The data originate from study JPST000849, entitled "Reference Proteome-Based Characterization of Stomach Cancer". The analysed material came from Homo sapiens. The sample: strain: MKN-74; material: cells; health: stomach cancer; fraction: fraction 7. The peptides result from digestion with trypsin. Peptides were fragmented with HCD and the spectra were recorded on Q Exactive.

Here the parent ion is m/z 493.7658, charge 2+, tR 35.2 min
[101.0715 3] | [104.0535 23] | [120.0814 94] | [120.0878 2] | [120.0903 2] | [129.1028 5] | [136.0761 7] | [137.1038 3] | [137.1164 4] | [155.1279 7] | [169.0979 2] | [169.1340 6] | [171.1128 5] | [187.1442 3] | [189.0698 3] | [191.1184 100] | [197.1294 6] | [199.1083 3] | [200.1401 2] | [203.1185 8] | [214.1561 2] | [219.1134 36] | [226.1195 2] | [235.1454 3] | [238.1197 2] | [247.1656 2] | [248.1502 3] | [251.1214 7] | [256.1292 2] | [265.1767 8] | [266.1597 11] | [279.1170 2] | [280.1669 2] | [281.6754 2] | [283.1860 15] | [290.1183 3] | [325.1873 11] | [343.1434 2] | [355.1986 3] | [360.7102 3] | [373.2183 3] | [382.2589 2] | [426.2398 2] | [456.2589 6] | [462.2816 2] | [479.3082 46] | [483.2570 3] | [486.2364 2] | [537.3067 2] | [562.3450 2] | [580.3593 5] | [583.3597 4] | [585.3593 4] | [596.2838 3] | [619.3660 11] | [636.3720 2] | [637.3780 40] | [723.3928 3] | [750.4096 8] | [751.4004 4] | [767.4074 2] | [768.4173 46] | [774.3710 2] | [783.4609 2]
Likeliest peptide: AFMGTPVQK[+8.0142] [0.99]
Modifications: a heavy SILAC label on K9
Chemical formula: C38[13C]6H71N9[15N]2O12S
Theoretical neutral mass: 985.5146 Da
Mass error: +2.4 ppm
Intensity explained: 85%
Species: Homo sapiens
Measured neutral mass: 985.517 Da
Labelled peaks: a2 (191.12), immonium F (120.08), y4 (479.31), y7 (768.42), y6 (637.38), b2 (219.11), immonium M (104.05), y2 (283.19), y6-H2O (619.37), internal PVQ (325.19), y2-NH3 (266.16), y2-H2O (265.18), y7-H2O (750.41), internal FM-CO (251.12), y1 (155.13), internal PV-CO (169.13), internal PV (197.13), internal TP-CO (171.11), y5 (580.36), y1-H2O (137.12), y7-NH3 (751.40), internal MG (189.07), internal MGT (290.12), internal TP (199.11), internal GTPV (355.20), immonium Q (101.07), internal GTP (256.13), y3 (382.26), internal GTP-H2O (238.12), y5-H2O^2+ (281.68), y5-H2O (562.35), internal FM (279.12), y4-NH3 (462.28)